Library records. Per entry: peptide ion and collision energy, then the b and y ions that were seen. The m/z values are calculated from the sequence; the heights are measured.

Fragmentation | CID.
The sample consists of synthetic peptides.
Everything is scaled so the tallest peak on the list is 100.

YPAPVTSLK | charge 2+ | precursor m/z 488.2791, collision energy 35
147.1128 2 y1
261.1234 23 b2
322.7025 10 y6^2
332.1605 20 b3
358.2211 17 y7^2
406.7475 100 y8^2
429.2133 2 b4
448.2766 2 y4
547.3450 3 y5
644.3978 65 y6
715.4349 61 y7
716.3614 21 b7
812.4876 17 y8
829.4454 3 b8

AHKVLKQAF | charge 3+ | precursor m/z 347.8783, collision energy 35
166.0863 43 y1
209.1033 20 b2
218.6370 2 b4^2
237.1234 5 y2
275.1790 7 b5^2
303.6841 10 y5^2
337.1983 5 b3
339.2265 21 b6^2
365.1819 2 y3
403.2558 24 b7^2
417.2658 18 y7^2
436.2667 7 b4
438.7743 100 b8^2
485.7953 31 y8^2
493.2769 12 y4
549.3508 7 b5
606.3610 5 y5
677.4457 2 b6
705.4294 1 y6

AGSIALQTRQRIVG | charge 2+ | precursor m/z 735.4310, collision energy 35
329.1819 5 b4
400.2191 7 b5
415.2538 1 y7^2
444.2929 7 y4
449.7589 2 b9^2
479.2831 2 y8^2
513.3031 5 b6
535.8251 4 y9^2
571.3436 9 y10^2
572.3515 24 y5
591.8387 100 b11^2
627.8857 14 y11^2
641.3617 6 b7
648.3807 21 b12^2
671.4017 10 y12^2
697.9150 54 b13^2
699.9124 6 y13^2
728.4526 2 y6
742.4094 3 b8
829.5002 5 y7
898.5105 22 b9
957.5588 3 y8
1026.5691 7 b10
1070.6429 3 y9
1141.6801 4 y10

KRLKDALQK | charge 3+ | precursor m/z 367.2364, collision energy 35
147.1128 27 y1
263.6948 20 b4^2
321.2083 13 b5^2
351.7109 7 y6^2
356.7269 27 b6^2
388.2554 20 y3
398.2874 13 b3
408.2529 7 y7^2
413.2689 27 b7^2
459.2926 47 y4
477.2982 100 b8^2
486.3035 40 y8^2
574.3195 27 y5

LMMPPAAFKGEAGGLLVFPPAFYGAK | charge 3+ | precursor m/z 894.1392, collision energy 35
376.1723 3 b3
377.2001 2 y7^2
425.7265 5 y8^2
438.2347 1 y4
499.2607 3 y9^2
548.7949 1 y10^2
585.3031 2 y5
605.3370 4 y11^2
622.8120 1 b12^2
641.3149 2 b6
656.3402 2 y6
661.8790 2 y12^2
690.3897 2 y13^2
712.3521 9 b7
736.3754 19 b15^2
753.3930 5 y7
754.4190 5 y15^2
792.9175 39 b16^2
818.9403 1 y16^2
842.4517 85 b17^2
847.4510 2 y17^2
850.4457 100 y8
859.4205 9 b8
911.4985 2 y18^2
915.9859 36 b18^2
964.5123 3 b19^2
985.0327 2 y19^2
987.5154 2 b9
997.5142 86 y9
1044.5369 2 b10
1048.5573 1 b21^2
1056.0698 2 y21^2
1096.5826 42 y10
1122.0914 3 b22^2
1153.1226 19 y23^2
1173.5795 2 b11
1203.6230 4 b23^2
1209.6666 17 y11
1218.6428 8 y24^2
1244.6166 2 b12
1267.6523 3 b25^2
1358.6595 1 b14
1471.7437 3 b15

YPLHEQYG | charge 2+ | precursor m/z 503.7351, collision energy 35
239.1026 43 y2
261.1234 6 b2
367.1612 4 y3
373.6770 1 y6^2
374.2074 3 b3
384.6874 21 b6^2
422.2034 21 y7^2
466.2191 83 b7^2
511.2664 6 b4
633.2627 6 y5
640.3090 12 b5
746.3468 11 y6
768.3675 100 b6
843.3995 10 y7
931.4308 1 b7

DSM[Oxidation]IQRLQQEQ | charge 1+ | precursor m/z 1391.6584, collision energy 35
747.3454 1 b6
801.4213 1 y6
929.4799 3 y7
1042.5640 3 y8
1116.5466 1 b9
1189.5994 3 y9
1245.5892 30 b10
1276.6315 100 y10

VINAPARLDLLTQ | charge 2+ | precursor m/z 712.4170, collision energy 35
213.1598 2 b2
248.1241 29 y2
327.2027 7 b3
361.2082 10 y3
361.7190 2 b7^2
398.2398 10 b4
474.2922 6 y4
513.8007 6 y9^2
532.3166 4 b10^2
566.3297 4 b6
589.3192 18 y5
606.3408 23 y11^2
639.3824 38 b12^2
662.8828 2 y12^2
702.4033 2 y6
722.4308 3 b7
835.5148 8 b8
858.5043 4 y7
929.5414 1 y8
950.5418 14 b9
1026.5942 43 y9
1063.6259 35 b10
1097.6313 7 y10
1176.7100 100 b11
1211.6743 9 y11
1277.7576 40 b12

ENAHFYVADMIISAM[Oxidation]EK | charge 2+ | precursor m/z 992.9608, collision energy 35
423.1908 10 y3
452.1888 13 b4
469.7379 3 y8^2
494.2279 8 y4
562.7700 7 y10^2
581.2599 60 y5
589.7504 5 b10^2
599.2573 33 b5
612.3041 3 y11^2
646.2924 3 b11^2
693.8358 5 y12^2
694.3440 32 y6
702.8345 3 b12^2
746.3505 7 b13^2
762.3206 28 b6
767.3700 2 y13^2
781.8690 5 b14^2
807.4280 20 y7
835.8995 47 y14^2
855.3867 5 b15^2
861.3890 63 b7
871.4180 18 y15^2
919.9080 23 b16^2
928.4395 32 y16^2
932.4261 27 b8
938.4686 48 y8
1047.4530 37 b9
1053.4955 27 y9
1124.5326 78 y10
1178.4935 20 b10
1223.6011 50 y11
1291.5776 33 b11
1386.6643 100 y12
1404.6616 33 b12
1491.6937 8 b13
1533.7328 47 y13
1562.7308 2 b14
1670.7916 2 y14
1709.7662 2 b15
1741.8287 5 y15
1838.8088 3 b16

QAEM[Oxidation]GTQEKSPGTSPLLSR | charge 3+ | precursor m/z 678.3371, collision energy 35
262.1510 3 y2
293.1896 7 y5^2
336.7056 3 y6^2
375.2350 4 y3
464.2665 60 y9^2
488.3191 5 y4
507.7826 39 y10^2
510.2267 2 b9^2
553.7428 7 b10^2
571.8300 13 y11^2
585.3719 57 y5
602.2692 3 b11^2
630.7799 3 b12^2
634.2501 2 b6
636.3513 14 y12^2
672.4039 42 y6
700.3806 9 y13^2
724.8198 5 b14^2
750.9045 6 y14^2
762.3087 2 b7
773.4516 17 y7
779.4152 25 y15^2
830.4730 24 y8
852.9329 16 y16^2
886.4302 3 b17^2
891.3513 5 b8
917.4542 29 y17^2
927.5258 100 y9
929.9462 13 b18^2
952.9727 1 y18^2
1014.5579 25 y10
1019.4462 5 b9
1106.4783 4 b10

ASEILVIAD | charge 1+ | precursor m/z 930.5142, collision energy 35
401.2031 3 b4
514.2871 11 b5
530.3184 3 y5
613.3555 63 b6
643.4025 2 y6
726.4396 100 b7
772.4451 3 y7
797.4767 91 b8
859.4771 5 y8

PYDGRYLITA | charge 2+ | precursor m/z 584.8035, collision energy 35
191.1026 9 y2
261.1234 5 b2
295.1401 3 b5^2
304.1867 5 y3
368.7213 1 y6^2
376.1503 8 b3
376.6718 2 b6^2
397.2320 3 y7^2
433.1718 11 b4
454.7455 2 y8^2
489.7558 43 b8^2
536.2771 7 y9^2
540.2797 100 b9^2
752.3362 3 b6
793.4567 7 y7
865.4203 23 b7
908.4836 21 y8
978.5043 55 b8
1071.5470 3 y9
1079.5520 1 b9